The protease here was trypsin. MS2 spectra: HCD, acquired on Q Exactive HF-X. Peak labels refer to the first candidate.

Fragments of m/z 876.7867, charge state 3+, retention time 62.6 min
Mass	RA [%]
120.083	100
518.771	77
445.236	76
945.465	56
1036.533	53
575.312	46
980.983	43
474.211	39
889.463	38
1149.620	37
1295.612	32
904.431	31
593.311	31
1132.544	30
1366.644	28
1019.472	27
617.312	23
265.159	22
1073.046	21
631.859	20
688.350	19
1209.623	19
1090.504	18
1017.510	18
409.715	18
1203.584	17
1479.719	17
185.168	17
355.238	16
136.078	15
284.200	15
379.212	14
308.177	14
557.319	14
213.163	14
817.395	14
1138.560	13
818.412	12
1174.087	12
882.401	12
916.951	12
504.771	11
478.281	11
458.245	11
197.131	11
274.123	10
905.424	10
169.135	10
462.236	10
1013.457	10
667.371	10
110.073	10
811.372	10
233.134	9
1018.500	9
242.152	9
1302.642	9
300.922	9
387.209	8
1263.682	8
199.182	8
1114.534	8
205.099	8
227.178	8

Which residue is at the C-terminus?
V = valine.

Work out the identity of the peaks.
y2 = 265.159 | y6 = 617.312 | y7 = 688.350 | y8 = 817.395 | y9 = 904.431 | y10 = 1017.510 | y11 = 1132.544 | y12 = 1295.612 | y13 = 1366.644 | y14 = 1479.719 | b3 = 308.177 | b4 = 379.212 | b5 = 478.281 | b6 = 593.311 | b8 = 818.412 | b8(2+) = 409.715 | b9 = 889.463 | b9(2+) = 445.236 | b10 = 1036.533 | b10(2+) = 518.771 | b11 = 1149.620 | b11(2+) = 575.312 | b12(2+) = 631.859 | b13(2+) = 667.371 | y5-18 = 462.236 | y11-18 = 1114.534 | b23-17(2+) = 1174.087 | internal II-28 = 199.182 | internal II = 227.178 | imm H = 110.073 | imm F = 120.083 | imm Y = 136.078

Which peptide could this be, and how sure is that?
GLHAVDPQAFIIAYDISEAHGGTFV [99%]
Another precursor seems to contribute: IVAAMALAGSENSLVLAHAAYDETGR, 3+, precursor 877.46. Ions: b2 = 213.163 | b3 = 284.200 | b4 = 355.238 | b6 = 557.319 | y7 = 811.372 | y8 = 882.401 | y9 = 1019.472 | y10 = 1090.504 | y11 = 1203.584